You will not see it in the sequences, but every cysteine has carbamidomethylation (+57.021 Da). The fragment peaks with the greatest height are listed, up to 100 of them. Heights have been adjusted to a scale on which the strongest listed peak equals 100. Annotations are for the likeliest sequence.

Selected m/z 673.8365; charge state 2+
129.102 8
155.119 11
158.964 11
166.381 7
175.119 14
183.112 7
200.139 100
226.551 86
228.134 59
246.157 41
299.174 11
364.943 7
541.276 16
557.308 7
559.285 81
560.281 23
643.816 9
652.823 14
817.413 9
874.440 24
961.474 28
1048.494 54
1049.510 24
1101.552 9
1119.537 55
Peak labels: 175.119: y1, 246.157: y2, 817.413: y8, 874.440: y9, 961.474: y10, 1048.494: y11, 1119.537: y12, 560.281: y12++, 228.134: b2, 299.174: b3, 200.139: a2
Likeliest peptide: NIASSGGTANIDAR - near certain, 99%
PTMs: none; Chemical formula: C53H91N19O22; Precursor error: -0.1 ppm; Protein match: MIF4G domain-containing protein (FOMPIDRAFT_1116698, S8FY88); Position in protein: 629-642; Precursor neutral mass: 1345.658 Da; Order not fixed by the main ion series: N1-I2, G7-D12

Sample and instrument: The sample is from Fomitopsis pinicola. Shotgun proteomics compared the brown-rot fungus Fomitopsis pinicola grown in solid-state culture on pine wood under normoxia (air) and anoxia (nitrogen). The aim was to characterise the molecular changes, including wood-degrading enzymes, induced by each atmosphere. Proteolysis: trypsin. Acquisition was done on Orbitrap Exploris 480.